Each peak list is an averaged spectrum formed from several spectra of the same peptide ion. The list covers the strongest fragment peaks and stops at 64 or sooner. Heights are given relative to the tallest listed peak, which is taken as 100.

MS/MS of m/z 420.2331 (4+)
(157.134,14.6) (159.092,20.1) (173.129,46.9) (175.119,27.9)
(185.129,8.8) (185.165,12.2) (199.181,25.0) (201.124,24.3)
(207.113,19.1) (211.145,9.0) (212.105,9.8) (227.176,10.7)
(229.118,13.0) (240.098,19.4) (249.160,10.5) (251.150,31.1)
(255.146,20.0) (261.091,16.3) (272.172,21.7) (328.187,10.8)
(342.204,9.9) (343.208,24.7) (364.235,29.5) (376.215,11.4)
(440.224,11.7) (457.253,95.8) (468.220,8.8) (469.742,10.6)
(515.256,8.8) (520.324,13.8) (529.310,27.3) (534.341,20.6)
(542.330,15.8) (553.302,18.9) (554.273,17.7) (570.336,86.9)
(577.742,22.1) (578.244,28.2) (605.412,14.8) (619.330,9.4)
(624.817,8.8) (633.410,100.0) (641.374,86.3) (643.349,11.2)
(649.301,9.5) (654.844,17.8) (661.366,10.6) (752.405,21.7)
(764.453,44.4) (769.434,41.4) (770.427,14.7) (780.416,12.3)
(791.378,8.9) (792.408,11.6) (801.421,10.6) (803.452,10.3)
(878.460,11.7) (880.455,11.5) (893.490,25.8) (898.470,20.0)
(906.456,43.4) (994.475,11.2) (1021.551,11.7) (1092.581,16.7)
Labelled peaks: {"175.12": "y1", "272.17": "y2", "343.21": "y3", "457.25": "y4", "570.34": "y5", "641.37": "y6", "769.43": "y7", "898.47": "y8", "251.15": "b2", "364.24": "b3", "534.34": "b5", "633.41": "b6", "752.41": "b14(2+)", "255.15": "y2-NH3", "440.22": "y4-NH3", "605.41": "a6", "157.13": "int. AI-CO", "185.13": "int. AI", "199.18": "int. IL-CO", "227.18": "int. IL", "770.43": "y7 M+1"}
Candidate sequences:
* LHILGVM[+15.9949]EQAINAPR: near certain, 99%
Modified residues: oxidation on M7
Chemical formula: C73H124N22O21S
Theoretical neutral mass: 1676.9032 Da
Share of listed intensity explained: 51%
Backbone bonds with an ion: 12 of 14
Taxon: Escherichia coli
Order taken from the database: L1-H2, L4-G5

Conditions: The sample derives from Escherichia coli. Fragmented by HCD.